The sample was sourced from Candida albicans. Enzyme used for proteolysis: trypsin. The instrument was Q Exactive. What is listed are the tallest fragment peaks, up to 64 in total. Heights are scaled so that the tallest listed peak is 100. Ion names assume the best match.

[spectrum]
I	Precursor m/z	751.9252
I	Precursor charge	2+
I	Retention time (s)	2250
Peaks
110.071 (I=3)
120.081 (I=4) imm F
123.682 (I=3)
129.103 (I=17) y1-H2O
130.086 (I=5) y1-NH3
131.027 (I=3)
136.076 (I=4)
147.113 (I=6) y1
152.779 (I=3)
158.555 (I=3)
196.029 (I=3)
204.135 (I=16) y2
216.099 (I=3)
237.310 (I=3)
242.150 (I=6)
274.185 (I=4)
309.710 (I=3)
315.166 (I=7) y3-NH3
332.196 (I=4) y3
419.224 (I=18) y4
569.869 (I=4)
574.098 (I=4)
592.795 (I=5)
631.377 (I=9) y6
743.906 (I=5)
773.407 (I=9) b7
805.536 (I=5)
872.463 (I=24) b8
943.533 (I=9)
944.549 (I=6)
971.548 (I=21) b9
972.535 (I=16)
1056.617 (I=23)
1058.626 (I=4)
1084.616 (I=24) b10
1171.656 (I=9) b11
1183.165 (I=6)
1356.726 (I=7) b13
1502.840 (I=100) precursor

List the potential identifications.
ARQNFVGVVISQGK (99%)

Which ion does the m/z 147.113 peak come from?
m/z 147.113, ion y1, the last residue (K), charge 1+.

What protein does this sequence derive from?
Mitochondrial 37S ribosomal protein MRPS17 (CAALFM_C400660WA, Q59SJ6), residues 2 to 15.